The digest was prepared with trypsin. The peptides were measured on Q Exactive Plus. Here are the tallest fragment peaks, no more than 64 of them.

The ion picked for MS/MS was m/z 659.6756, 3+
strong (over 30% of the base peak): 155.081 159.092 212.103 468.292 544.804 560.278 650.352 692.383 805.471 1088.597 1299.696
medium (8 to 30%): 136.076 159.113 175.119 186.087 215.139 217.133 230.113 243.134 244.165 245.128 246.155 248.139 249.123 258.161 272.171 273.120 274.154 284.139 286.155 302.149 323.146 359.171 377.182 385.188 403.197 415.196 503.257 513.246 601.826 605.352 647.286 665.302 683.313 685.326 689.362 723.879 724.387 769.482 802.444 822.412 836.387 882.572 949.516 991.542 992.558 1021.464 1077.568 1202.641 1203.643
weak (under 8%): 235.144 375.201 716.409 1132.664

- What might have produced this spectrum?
  1) GPFTQFPNPWLSHPVPR - high

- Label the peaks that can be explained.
  155.081	b2
159.092	immonium W
175.119	y1
212.103	int(PN)
217.133	int(PF-CO)
230.113	int(TQ)
245.128	int(PF)
249.123	int(FT)
272.171	y2
274.154	a3
284.139	b3-H2O
302.149	b3
359.171	int(FPN)
375.201	a4
377.182	int(FTQ)
385.188	b4-H2O
403.197	b4
468.292	y4
513.246	b5-H2O
544.804	y9++
601.826	y10++
605.352	y5
650.352	y11++
692.383	y6
723.879	y12++
724.387	y12++ isotope
805.471	y7
991.542	y8
1088.597	y9
1202.641	y10
1203.643	y10 isotope
1299.696	y11

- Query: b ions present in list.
  b2, b3 and b4.

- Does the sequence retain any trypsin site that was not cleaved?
  No, none.